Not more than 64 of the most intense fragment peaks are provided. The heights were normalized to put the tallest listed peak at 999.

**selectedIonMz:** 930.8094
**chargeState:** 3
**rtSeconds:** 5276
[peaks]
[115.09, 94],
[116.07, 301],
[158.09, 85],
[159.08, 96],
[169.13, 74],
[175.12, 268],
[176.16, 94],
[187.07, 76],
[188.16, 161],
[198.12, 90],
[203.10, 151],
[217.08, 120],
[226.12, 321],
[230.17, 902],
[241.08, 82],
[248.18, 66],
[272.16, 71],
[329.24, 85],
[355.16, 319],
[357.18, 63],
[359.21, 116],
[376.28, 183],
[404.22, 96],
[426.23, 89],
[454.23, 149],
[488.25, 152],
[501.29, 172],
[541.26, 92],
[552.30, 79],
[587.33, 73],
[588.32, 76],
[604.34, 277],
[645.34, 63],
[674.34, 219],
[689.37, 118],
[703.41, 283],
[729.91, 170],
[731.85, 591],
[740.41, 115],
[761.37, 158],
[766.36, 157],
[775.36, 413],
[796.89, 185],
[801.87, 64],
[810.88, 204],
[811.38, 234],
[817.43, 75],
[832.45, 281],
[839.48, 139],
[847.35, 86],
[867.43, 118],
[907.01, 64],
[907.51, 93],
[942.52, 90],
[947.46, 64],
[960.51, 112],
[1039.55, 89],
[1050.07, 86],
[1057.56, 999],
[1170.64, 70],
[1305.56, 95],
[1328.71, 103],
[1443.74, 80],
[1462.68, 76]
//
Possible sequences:
* (+229.16)-EEK(+229.16)EEEDDSALPQEVSIAASR: 0.99
Modifications: a TMT 6/10/11-plex tag on the N-terminus and a TMT 6/10/11-plex tag on K3 | Formula: C111[13C]8H194N28[15N]2O46 | Mass error: +3.3 ppm | Bond coverage: 14 of 20 | Observed mass: 2789.406 Da | Order not shown by the fragments: K3-E5, E6-D7, S16-I17, A18-S20
Labelled peaks: y10+ at 1057.56, intact tag at 230.17, b8++ at 731.85, b9++ at 775.36, internal PQ at 226.12, internal PQE at 355.16, y7+ at 703.41, y8+ at 832.45, y6+ at 604.34, y1+ at 175.12, b10++ M+1 at 811.38, b7++ at 674.34, b10++ at 810.88, b9-H2O++ at 766.36, b2+ at 488.25, internal PQEV at 454.23, b11++ at 867.43, b1+ at 359.21, y9+ at 960.51, y13+ at 1328.71, internal SA at 159.08, y4+ at 404.22, internal PQEVS at 541.26, internal PQ-CO at 198.12, y10-H2O+ at 1039.55, y1-NH3+ at 158.09, y14+ at 1443.74, b5++ at 552.30, b8+ at 1462.68, internal SAL at 272.16, y11+ at 1170.64, b10-H2O++ at 801.87, internal QEV at 357.18

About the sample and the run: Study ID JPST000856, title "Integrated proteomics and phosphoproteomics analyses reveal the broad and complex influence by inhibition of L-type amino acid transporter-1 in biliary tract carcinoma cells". Taxon: Homo sapiens. Sample conditions: strain: KKU-213; material: biliary tract cancer cells; extract: whole proteome. Enzyme used for proteolysis: trypsin. Data acquired on Q Exactive.